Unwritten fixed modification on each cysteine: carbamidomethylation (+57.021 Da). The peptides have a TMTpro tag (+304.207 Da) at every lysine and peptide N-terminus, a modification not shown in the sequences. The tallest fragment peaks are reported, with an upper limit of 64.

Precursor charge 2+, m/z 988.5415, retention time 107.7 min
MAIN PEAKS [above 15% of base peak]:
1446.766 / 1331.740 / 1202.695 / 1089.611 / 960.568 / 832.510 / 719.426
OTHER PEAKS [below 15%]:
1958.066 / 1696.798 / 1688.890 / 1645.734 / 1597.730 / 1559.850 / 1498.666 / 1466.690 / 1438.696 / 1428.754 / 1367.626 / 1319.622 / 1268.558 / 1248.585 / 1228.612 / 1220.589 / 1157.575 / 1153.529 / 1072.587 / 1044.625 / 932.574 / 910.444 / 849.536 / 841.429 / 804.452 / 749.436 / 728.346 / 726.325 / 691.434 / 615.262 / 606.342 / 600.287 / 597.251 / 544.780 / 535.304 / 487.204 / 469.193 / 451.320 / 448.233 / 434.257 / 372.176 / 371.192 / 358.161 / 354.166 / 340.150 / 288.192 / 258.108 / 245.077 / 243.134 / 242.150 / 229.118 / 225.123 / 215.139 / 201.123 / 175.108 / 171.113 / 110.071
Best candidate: ETALLQELEDLELGV (confident)
PTMs: only the fixed ones
Formula: C81[13C]7H147N17[15N]2O31
Calculated monoisotopic mass: 1975.0686 Da
Error: -0.1 ppm
Matched intensity: 79%
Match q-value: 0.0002
Taxon: Rattus norvegicus
Neutral mass: 1975.068 Da
Peak identities:
* 175.108 = y2
* 288.192 = y3
* 434.257 = b1
* 535.304 = b2
* 606.342 = b3
* 719.426 = b4
* 832.510 = b5
* 960.568 = b6
* 1089.611 = b7
* 1202.695 = b8
* 1331.740 = b9
* 1446.766 = b10
* 1559.850 = b11
* 1688.890 = b12
* 1072.587 = b7-NH3
* 1428.754 = b10-H2O
* 691.434 = a4
* 932.574 = a6
* 171.113 = internal-LG
* 201.123 = internal-DL-CO
* 215.139 = internal-EL-CO
* 225.123 = internal-EL-H2O
* 229.118 = internal-DL
* 242.150 = internal-LQ
* 243.134 = internal-EL
* 245.077 = internal-ED
* 258.108 = internal-QE
* 340.150 = internal-LED-H2O
* 354.166 = internal-ELE-H2O
* 358.161 = internal-LED
* 371.192 = internal-LQE
* 372.176 = internal-ELE
* 487.204 = internal-ELED

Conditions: The sample was sourced from Rattus norvegicus. Sample details: material: hippocampus; time: young adult (8 weeks old at start); tmt mix: ethanol gavage and water gavage rats; fraction: 14. Proteins were cut into peptides with trypsin. Tandem mass spectra were obtained on Q Exactive HF.